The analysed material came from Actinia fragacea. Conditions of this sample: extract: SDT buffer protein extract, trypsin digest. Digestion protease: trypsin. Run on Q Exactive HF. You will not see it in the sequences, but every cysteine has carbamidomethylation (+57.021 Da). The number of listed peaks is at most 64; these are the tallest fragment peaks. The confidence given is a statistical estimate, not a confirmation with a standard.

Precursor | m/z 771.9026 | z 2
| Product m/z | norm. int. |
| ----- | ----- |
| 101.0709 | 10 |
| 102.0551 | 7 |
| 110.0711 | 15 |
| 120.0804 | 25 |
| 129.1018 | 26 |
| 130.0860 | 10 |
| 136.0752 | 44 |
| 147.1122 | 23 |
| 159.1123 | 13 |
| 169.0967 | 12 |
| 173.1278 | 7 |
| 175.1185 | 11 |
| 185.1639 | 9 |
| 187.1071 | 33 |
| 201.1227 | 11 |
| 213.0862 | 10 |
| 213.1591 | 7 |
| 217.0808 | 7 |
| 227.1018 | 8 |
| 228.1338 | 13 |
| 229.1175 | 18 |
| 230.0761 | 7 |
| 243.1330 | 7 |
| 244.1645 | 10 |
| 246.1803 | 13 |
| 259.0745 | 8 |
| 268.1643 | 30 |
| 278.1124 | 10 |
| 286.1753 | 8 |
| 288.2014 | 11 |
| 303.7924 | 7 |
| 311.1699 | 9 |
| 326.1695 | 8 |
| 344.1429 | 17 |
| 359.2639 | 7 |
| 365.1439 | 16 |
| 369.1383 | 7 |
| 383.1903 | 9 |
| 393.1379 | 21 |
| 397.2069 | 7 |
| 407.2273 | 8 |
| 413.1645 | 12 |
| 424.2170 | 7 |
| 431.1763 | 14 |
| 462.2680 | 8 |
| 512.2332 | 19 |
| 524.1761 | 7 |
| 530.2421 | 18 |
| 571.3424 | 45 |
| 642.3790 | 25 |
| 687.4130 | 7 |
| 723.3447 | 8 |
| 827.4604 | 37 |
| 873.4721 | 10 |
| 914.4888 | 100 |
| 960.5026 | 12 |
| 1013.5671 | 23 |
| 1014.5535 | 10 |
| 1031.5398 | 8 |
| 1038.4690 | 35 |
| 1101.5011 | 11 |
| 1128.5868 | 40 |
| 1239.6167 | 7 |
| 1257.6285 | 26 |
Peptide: VSVEDVSGQAPDIVK
Estimated confidence: 0.99
Calculated monoisotopic mass: 1541.7937 Da; Share of listed intensity explained: 62%; Bonds covered: 11 of 14; From protein: Apoptosis regulator BAX-like (LOC116286506, A0A6P8H834); Location: 31-45; Order taken from the database: V1-S2, G8-Q9, P11-D12
Annotated peaks: 101.0709: imm Q | 102.0551: imm E | 129.1018: y1-H2O | 130.0860: y1-NH3 | 147.1122: y1 | 159.1123: a2 | 169.0967: b2-H2O | 185.1639: internal IV-CO | 187.1071: b2 | 201.1227: internal VE-CO | 213.0862: internal PD | 213.1591: internal IV | 229.1175: internal VE | 246.1803: y2 | 268.1643: b3-H2O | 286.1753: b3 | 326.1695: internal PDI | 344.1429: internal VED | 359.2639: y3 | 397.2069: b4-H2O | 431.1763: internal SVED | 512.2332: b5-H2O | 530.2421: b5 | 571.3424: y5 | 642.3790: y6 | 827.4604: y8 | 914.4888: y9 | 1013.5671: y10 | 1128.5868: y11 | 1239.6167: y12-H2O | 1257.6285: y12